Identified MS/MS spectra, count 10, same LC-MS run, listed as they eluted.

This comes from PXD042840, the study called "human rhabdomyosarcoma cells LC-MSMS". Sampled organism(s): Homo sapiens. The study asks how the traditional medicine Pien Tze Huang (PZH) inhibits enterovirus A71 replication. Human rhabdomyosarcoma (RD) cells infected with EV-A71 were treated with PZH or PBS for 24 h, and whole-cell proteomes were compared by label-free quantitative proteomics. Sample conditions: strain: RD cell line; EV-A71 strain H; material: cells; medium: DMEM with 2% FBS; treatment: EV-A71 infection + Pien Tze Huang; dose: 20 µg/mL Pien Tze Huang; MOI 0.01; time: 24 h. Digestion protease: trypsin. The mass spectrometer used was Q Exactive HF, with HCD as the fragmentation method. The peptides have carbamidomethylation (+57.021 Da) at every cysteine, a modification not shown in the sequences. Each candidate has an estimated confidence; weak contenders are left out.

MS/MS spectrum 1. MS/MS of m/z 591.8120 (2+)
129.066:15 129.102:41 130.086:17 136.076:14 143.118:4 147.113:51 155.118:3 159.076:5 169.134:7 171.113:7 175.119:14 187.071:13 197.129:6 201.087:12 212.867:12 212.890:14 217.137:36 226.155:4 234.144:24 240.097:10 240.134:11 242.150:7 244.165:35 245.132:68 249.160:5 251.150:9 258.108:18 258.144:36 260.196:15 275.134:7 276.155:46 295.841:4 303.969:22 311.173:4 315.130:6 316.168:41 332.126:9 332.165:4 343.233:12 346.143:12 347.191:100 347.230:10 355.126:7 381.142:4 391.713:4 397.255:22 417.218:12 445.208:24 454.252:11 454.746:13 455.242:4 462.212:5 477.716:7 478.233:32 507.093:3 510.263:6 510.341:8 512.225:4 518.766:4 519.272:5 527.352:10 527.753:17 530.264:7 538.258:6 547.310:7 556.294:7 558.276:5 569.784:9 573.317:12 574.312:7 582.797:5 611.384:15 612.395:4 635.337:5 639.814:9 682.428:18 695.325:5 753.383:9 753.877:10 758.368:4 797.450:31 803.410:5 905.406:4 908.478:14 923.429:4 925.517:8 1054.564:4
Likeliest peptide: AGEQDATIHLK [secure]
Elemental formula: C50H83N15O18
Mass error: +4.6 ppm
Taxon: Homo sapiens
Neutral mass: 1181.609 Da
Fragment ions: b2 (129.066), y1-18 (129.102), y1-17 (130.086), y1 (147.113), b3-18 (240.097), b3 (258.108), y2 (260.196), int GEQ (315.130), y3 (397.255), y8-18(2+) (454.252), y8-17(2+) (454.746), b9(2+) (462.212), y4 (510.341), b10(2+) (518.766), y9-17(2+) (519.272), y10(2+) (556.294), prec-18(2+) (582.797), y5 (611.384), y6 (682.428), y7 (797.450), b9-18 (905.406), y8-17 (908.478), b9 (923.429), y8 (925.517), y9 (1054.564)

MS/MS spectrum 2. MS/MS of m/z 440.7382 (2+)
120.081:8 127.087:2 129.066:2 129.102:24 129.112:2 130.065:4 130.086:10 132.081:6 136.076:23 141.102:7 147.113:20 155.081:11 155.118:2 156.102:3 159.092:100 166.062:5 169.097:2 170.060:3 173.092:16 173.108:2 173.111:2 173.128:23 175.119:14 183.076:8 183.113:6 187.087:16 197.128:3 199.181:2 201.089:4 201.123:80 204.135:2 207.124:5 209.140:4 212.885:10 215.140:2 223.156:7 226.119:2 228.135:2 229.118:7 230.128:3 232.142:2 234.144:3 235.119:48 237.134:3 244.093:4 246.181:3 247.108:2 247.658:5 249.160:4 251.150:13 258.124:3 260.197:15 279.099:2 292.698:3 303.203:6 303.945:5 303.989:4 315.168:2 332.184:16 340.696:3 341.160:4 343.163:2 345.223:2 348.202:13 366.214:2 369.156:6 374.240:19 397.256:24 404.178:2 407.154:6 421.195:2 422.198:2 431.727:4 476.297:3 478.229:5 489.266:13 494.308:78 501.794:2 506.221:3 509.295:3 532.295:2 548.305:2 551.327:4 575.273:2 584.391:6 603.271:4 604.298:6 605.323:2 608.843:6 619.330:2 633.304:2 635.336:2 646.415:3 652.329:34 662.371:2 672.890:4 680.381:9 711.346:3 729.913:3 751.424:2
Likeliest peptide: EAWPHIK [secure]
Elemental formula: C42H61N11O10
Mass error: +1.8 ppm
Taxon: Homo sapiens
Neutral mass: 879.462 Da
Fragment ions: y1-18 (129.102), y1-17 (130.086), y1 (147.113), immonium W (159.092), a2 (173.092), b2-18 (183.076), b2 (201.089), y4(2+) (247.658), y2 (260.197), y5-17(2+) (332.184), y5(2+) (340.696), int PHI (348.202), b3-18 (369.156), y3 (397.256), int WPH (421.195), prec-18(2+) (431.727), y4-18 (476.297), y4 (494.308), b5-18 (603.271), y5 (680.381), y6 (751.424)

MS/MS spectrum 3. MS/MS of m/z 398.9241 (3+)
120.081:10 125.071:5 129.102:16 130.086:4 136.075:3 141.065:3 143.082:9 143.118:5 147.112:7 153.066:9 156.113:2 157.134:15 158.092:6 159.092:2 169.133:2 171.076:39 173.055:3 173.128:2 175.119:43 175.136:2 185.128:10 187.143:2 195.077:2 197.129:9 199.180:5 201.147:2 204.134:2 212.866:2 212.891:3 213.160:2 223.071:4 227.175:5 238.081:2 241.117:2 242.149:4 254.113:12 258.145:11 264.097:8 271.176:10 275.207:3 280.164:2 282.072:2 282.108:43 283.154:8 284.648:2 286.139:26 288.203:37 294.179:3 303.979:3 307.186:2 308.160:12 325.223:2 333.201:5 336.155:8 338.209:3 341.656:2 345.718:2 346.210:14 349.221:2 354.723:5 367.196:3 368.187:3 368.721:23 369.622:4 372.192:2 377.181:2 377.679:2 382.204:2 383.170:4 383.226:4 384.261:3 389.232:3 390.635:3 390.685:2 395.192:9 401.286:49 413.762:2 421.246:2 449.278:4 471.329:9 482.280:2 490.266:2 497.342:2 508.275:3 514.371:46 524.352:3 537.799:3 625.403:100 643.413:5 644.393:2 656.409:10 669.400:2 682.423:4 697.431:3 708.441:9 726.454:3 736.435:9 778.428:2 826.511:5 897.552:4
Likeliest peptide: LALAGIGQPVKK [probable]
Elemental formula: C55H99N15O14
Mass error: +0.7 ppm
Taxon: Homo sapiens
Neutral mass: 1193.750 Da
Fragment ions: y1-18 (129.102), y1-17 (130.086), y1 (147.112), a2 (157.134), b2 (185.128), y2 (275.207), y8(2+) (413.762), y9(2+) (449.278), y4 (471.329), y6 (656.409), y8 (826.511), y9 (897.552)

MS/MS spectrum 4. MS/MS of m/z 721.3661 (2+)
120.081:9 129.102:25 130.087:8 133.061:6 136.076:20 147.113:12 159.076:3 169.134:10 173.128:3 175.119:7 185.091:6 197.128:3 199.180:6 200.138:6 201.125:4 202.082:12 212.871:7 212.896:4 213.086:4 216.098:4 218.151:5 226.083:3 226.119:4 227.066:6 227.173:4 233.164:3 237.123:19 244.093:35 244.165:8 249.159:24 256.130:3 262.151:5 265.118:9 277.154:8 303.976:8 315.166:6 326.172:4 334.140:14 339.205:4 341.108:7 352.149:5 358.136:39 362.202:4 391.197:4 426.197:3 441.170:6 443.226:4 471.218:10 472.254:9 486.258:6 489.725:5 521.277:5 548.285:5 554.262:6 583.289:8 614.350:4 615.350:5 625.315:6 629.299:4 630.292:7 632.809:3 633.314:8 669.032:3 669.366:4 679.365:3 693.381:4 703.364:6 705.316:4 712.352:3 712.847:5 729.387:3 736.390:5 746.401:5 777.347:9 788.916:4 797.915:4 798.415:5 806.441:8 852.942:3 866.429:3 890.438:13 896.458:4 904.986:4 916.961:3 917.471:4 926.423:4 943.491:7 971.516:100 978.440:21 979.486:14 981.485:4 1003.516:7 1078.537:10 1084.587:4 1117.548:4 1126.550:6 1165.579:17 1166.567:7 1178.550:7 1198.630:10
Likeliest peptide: DQNLPQILEESR [probable]
Elemental formula: C60H100N18O23
Mass error: -2.2 ppm
Taxon: Homo sapiens
Neutral mass: 1440.718 Da
Fragment ions: y1 (175.119), a2 (216.098), b2-18 (226.083), b2-17 (227.066), b2 (244.093), y2 (262.151), int LPQ (339.205), b3-17 (341.108), b3 (358.136), y3 (391.197), a4 (443.226), b4 (471.218), y8(2+) (486.258), y5 (633.314), prec-18(2+) (712.352), prec-17(2+) (712.847), y6-17 (729.387), y6 (746.401), y8 (971.516), y9 (1084.587), y10 (1198.630)
Probably co-isolated: DPNNLLNDWSQK (2+), giving y1 (147.113), b2 (213.086), y3 (362.202), b4 (441.170), y4 (548.285), y6 (777.347), y7 (890.438), y8 (1003.516)

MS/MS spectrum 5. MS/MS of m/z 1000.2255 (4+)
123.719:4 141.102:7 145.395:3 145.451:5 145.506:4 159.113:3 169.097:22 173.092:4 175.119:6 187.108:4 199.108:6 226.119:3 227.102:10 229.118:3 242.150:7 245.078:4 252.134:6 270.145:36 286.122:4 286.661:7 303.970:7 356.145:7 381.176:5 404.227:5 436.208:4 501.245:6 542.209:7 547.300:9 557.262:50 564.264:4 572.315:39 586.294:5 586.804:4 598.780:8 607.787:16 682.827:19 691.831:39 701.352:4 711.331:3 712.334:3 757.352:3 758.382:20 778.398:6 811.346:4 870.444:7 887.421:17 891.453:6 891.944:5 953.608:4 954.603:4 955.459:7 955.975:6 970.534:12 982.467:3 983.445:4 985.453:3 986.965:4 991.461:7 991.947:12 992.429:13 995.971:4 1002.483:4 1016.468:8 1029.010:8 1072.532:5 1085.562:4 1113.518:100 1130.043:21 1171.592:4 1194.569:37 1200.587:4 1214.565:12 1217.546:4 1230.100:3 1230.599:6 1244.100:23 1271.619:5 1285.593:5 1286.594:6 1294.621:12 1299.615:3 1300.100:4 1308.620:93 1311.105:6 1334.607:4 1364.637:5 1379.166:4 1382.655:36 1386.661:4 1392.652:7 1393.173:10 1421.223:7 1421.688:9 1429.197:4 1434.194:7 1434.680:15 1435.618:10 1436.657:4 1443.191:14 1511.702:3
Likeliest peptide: RYVQPPEMIGPMRPEQFSDEVEPATPEEGEPATQR [secure]
Elemental formula: C172H265N47O59S2
Mass error: +2.7 ppm
Neutral mass: 3996.873 Da
Fragment ions: int PA-28 (141.102), int PA (169.097), int AT (173.092), y1 (175.119), int TP (199.108), int QP (226.119), int PE (227.102), int EV (229.118), int DE (245.078), int PAT-18 (252.134), int PAT (270.145), int GPM (286.122), y5(2+) (286.661), int PEE (356.145), y3 (404.227), b8(2+) (501.245), int PEEGE (542.209), b4 (547.300), y10(2+) (557.262), y5 (572.315), b10(2+) (586.294), y11-18(2+) (598.780), y11(2+) (607.787), y13-18(2+) (682.827), y13(2+) (691.831), y6 (701.352), y7 (758.382), b13(2+) (778.398), b7 (870.444), y8 (887.421), b15(2+) (891.453), b16(2+) (955.459), prec-17(4+) (995.971), y9 (1016.468), b17(2+) (1029.010), b18(2+) (1072.532), y10 (1113.518), b19(2+) (1130.043), b10 (1171.592), b20(2+) (1194.569), y11 (1214.565), b21(2+) (1244.100), y12 (1285.593), y12 iso1 (1286.594), b22-18(2+) (1299.615), y23(2+) (1300.100), b22(2+) (1308.620), y13-18 (1364.637), y13 (1382.655), b24(2+) (1392.652), b25-18(2+) (1434.194), b25-17(2+) (1434.680), b25(2+) (1443.191), y14 (1511.702)

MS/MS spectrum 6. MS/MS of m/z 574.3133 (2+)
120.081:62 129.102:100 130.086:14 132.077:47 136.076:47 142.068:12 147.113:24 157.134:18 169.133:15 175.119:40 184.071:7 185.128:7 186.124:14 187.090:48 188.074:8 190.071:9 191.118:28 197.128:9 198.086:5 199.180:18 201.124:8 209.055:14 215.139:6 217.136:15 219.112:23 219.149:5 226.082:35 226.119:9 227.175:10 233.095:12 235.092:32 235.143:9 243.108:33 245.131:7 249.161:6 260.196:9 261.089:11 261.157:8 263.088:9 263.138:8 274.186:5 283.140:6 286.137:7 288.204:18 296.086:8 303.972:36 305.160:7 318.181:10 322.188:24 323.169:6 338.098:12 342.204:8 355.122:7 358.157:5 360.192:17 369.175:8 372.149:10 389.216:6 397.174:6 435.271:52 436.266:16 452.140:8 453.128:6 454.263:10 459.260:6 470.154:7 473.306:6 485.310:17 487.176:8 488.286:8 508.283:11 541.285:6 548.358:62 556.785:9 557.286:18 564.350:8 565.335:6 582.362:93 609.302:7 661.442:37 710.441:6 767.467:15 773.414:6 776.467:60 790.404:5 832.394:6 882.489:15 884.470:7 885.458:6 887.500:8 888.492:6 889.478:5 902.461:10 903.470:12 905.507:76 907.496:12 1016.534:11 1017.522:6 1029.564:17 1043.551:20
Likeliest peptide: NQEDIILFR [secure]
Elemental formula: C51H82N14O16
Mass error: +7.6 ppm
Taxon: Homo sapiens
Neutral mass: 1146.612 Da
Fragment ions: immonium F (120.081), y1 (175.119), b2-17 (226.082), b2 (243.108), y2-17 (305.160), y2 (322.188), int DII (342.204), b3-17 (355.122), b3 (372.149), y3 (435.271), b4-17 (470.154), b4 (487.176), y8-18(2+) (508.283), y4 (548.358), y5 (661.442), y6 (776.467), y7-18 (887.500), y7-17 (888.492), y7 (905.507), y8-17 (1016.534)

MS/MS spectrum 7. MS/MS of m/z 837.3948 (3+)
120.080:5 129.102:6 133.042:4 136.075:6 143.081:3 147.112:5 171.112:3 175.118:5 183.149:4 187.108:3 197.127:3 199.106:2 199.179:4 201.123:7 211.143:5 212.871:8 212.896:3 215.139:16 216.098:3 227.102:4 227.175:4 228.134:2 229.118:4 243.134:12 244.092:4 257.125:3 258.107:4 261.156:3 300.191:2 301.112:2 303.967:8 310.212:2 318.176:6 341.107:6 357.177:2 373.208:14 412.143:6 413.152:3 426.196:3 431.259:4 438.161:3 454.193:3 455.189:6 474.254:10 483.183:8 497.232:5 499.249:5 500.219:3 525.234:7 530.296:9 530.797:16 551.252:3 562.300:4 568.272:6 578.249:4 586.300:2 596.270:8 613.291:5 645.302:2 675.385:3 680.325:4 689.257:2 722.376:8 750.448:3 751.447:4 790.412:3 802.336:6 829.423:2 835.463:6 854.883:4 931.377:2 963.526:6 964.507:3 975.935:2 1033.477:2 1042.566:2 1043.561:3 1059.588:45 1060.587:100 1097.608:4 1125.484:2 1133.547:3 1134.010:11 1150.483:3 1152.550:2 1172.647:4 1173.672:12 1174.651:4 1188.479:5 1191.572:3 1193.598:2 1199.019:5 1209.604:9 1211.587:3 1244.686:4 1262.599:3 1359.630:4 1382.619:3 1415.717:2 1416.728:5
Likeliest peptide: DLCDGQLEGAEIGSTEITFTPEK [secure]
Elemental formula: C106H168N26O42S
Mass error: +3.8 ppm
Taxon: Homo sapiens
Neutral mass: 2509.163 Da
Fragment ions: immonium F (120.080), y1-18 (129.102), immonium C(cam) (133.042), y1 (147.112), y3(2+) (187.108), a2 (201.123), b2 (229.118), y3 (373.208), y4 (474.254), y10-17(2+) (568.272), b6 (689.257), y6 (722.376), y15(2+) (790.412), b7 (802.336), y7 (835.463), b8 (931.377), y8 (964.507), b11 (1188.479), y11-18 (1191.572), y11 (1209.604)

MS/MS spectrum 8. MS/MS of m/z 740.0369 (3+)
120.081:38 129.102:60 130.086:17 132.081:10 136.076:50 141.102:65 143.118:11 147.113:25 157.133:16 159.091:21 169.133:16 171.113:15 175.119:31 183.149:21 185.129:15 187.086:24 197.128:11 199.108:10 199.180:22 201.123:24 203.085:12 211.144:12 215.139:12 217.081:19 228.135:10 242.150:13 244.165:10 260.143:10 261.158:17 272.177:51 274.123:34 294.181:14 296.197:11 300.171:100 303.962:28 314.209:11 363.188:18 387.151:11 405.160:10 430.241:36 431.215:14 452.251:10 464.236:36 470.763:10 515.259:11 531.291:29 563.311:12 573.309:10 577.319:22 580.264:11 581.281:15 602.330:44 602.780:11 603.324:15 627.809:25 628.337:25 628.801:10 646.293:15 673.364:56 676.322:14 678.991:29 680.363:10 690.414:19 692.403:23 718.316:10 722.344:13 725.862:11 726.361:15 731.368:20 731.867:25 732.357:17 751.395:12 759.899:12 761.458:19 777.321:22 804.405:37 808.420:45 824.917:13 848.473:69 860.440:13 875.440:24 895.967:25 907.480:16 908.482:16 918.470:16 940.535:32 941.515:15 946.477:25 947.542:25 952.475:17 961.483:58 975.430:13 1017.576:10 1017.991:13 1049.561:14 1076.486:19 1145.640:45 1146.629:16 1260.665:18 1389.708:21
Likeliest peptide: TDTSPVLETAGTVAAMAATPSAR [probable]
Elemental formula: C92H156N26O35S
Mass error: -2.6 ppm
Taxon: Homo sapiens
Neutral mass: 2217.089 Da
Fragment ions: y1 (175.119), b2 (217.081), b4-18 (387.151), b4 (405.160), y4 (430.241), y5 (531.291), y6 (602.330), y7 (673.364), y8 (804.405), y9 (875.440), y19(2+) (907.480), y10 (946.477)

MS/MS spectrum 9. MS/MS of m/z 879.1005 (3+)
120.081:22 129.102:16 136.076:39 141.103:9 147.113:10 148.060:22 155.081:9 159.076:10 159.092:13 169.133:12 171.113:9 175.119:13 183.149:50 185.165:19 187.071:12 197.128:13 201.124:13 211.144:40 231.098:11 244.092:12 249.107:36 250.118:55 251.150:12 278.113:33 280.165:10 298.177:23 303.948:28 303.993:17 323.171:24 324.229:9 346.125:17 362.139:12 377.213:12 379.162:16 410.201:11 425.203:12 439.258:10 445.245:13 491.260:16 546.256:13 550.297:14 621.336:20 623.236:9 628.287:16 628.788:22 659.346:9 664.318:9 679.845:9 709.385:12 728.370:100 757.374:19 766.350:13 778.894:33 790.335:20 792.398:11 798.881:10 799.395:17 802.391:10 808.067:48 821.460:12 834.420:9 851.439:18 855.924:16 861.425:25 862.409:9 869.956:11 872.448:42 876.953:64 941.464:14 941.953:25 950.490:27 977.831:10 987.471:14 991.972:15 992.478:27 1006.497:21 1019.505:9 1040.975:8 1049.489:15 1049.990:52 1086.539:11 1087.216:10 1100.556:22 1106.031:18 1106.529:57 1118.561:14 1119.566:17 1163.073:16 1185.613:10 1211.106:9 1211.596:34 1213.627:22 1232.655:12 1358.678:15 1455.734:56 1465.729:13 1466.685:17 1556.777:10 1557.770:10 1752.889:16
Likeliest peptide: NYTEDIFPVTPPELEETIRDEK [probable]
Elemental formula: C117H179N27O42
Mass error: +3.6 ppm
Taxon: Homo sapiens
Neutral mass: 2634.280 Da
Fragment ions: immonium F (120.081), y1-18 (129.102), immonium Y (136.076), y1 (147.113), a2 (250.118), b2 (278.113), int PVT-18 (280.165), int PVT (298.177), int TED (346.125), b3-17 (362.139), b3 (379.162), int TPPE (425.203), int FPVT (445.245), b5 (623.236), y11(2+) (679.845), y12(2+) (728.370), y13(2+) (778.894), y7-18 (872.448), y15(2+) (876.953), y16(2+) (950.490), y8 (1019.505), y11 (1358.678), y12 (1455.734), y13 (1556.777), y13 iso1 (1557.770), y15 (1752.889)

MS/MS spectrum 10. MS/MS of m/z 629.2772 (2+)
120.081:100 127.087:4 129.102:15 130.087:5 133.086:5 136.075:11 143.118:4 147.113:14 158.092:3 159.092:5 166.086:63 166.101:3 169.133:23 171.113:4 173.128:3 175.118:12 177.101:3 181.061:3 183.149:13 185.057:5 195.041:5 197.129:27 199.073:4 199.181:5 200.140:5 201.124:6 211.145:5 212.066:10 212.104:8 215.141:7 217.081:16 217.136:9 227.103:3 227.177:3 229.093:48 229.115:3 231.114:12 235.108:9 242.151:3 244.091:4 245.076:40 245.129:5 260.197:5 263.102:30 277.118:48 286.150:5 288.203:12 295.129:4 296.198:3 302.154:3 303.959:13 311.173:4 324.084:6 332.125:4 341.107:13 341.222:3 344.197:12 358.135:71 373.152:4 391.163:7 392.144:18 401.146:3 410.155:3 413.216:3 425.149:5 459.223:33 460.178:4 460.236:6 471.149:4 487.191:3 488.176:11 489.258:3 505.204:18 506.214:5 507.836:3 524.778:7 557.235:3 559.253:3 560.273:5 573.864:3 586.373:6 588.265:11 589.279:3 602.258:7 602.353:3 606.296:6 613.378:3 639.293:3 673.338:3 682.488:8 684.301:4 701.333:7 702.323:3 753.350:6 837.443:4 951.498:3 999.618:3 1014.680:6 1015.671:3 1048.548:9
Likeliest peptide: NNEFPVFDEF [secure]
Elemental formula: C59H76N12O19
Mass error: +3.9 ppm
Taxon: Homo sapiens
Neutral mass: 1256.540 Da
Fragment ions: immonium F (120.081), y1 (166.086), int PV-28 (169.133), int PV (197.129), b2-17 (212.066), int DE-28 (217.081), int FP-28 (217.136), b2 (229.093), int FD-28 (235.108), int NE (244.091), int DE (245.076), int FP (245.129), int FD (263.102), y2-18 (277.118), y2 (295.129), b3-17 (341.107), int FPV (344.197), b3 (358.135), int NEF-18 (373.152), int NEF (391.163), y3-18 (392.144), y3 (410.155), int PVFD (459.223), b4-18 (487.191), b4-17 (488.176), b4 (505.204), int PVFDE (588.265), b5 (602.258), b6-17 (684.301), y6 (753.350)